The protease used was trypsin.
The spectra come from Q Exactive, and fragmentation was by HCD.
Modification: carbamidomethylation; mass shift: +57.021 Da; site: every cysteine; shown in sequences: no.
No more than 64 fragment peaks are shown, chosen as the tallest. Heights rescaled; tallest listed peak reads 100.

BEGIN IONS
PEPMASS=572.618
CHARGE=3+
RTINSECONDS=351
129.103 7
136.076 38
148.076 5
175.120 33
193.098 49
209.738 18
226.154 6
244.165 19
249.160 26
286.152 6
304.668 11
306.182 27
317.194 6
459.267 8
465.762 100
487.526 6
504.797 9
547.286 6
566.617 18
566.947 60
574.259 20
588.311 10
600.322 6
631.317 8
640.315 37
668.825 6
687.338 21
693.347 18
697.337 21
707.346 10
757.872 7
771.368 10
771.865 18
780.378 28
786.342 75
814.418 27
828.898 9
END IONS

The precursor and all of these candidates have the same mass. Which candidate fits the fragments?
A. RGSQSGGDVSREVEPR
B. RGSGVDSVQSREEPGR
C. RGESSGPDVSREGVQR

Candidate C. Looking at matched b and y ions, we get 3 for A, 3 for B and 11 for C.

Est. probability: 99%
Identified fragments:
175.120 → y1
459.267 → y4
588.311 → y5
465.762 → y8++
600.322 → y11++
687.338 → y13++
780.378 → y15++
574.259 → b6
786.342 → b8
707.346 → b14++
771.368 → b15++
286.152 → y2-NH3
814.418 → y7-NH3
771.865 → y15-NH3++
566.617 → prec-H2O+++
566.947 → prec-NH3+++